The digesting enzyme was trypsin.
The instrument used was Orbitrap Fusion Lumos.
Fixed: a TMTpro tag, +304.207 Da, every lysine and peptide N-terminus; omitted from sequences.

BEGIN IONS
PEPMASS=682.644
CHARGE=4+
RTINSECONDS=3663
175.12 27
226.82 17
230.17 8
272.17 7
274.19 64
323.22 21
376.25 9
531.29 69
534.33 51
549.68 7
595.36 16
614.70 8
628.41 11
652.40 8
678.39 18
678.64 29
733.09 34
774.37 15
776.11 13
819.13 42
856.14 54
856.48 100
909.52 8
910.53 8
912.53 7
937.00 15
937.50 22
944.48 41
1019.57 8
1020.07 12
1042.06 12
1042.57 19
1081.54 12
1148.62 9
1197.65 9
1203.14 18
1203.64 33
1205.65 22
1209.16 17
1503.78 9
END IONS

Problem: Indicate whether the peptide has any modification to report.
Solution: Negative.

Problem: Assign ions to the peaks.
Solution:
175.12,y1 +R
274.19,y2 +V
531.29,y4 +QE
774.37,y6 +QD
944.48,y8 +GL
1081.54,y9 +H
937.00,y13++
1042.06,y15++ +PL
376.25,b1 +A
323.22,b3++ +LR
534.33,b7++
549.68,b9+++ +KF
595.36,b10+++ +H
733.09,b14+++
628.41,b3-NH3
912.53,b11-NH3++
678.39,p-NH3++++
678.64,p-NH3++++ isotope
937.50,y13++ isotope
1042.57,y15++ isotope

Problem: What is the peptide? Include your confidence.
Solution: ALRPLPDKFHGLQDQEVR, very strong, 99%

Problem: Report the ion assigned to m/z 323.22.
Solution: The peak at m/z 323.22 comes from b3++, that is, the first 3 residues (ALR), charge 2+.